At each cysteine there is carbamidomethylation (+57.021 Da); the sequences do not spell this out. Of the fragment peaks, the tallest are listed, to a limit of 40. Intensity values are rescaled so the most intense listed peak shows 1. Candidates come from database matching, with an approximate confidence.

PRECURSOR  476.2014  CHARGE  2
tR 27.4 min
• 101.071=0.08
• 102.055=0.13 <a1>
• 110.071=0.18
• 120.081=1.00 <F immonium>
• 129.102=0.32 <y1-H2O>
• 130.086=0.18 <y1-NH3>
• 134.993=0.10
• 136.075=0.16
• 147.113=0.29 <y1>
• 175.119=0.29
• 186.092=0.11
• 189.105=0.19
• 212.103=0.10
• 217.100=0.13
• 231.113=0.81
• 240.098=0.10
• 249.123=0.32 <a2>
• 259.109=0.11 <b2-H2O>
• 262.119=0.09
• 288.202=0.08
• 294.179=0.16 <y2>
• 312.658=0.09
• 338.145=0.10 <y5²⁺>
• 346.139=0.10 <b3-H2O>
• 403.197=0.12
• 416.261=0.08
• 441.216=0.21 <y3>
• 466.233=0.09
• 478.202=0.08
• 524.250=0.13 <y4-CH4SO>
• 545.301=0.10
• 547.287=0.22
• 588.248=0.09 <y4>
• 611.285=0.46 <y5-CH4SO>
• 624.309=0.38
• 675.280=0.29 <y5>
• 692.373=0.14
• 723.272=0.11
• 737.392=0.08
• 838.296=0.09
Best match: EFSM(+15.99)M(+15.99)FK
Match probability: 99%
PTMs: oxidation on M4 and oxidation on M5; Elemental formula: C42H62N8O13S2; Share of listed intensity explained: 49%; Bond coverage: 5 of 6; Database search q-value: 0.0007; From protein: Spectrin alpha chain, non-erythrocytic 1 (Sptan1, P16546); Position in protein: 2327-2333; Protein's organism: Mus musculus; Precursor neutral mass: 950.388 Da

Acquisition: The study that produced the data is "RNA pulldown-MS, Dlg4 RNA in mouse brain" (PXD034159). Species sampled: Mus musculus. Sample conditions: material: brain lysate; extract: RNA pulldown eluate (biotin elution). The digesting enzyme was trypsin. Mass spectrometer: Q Exactive HF.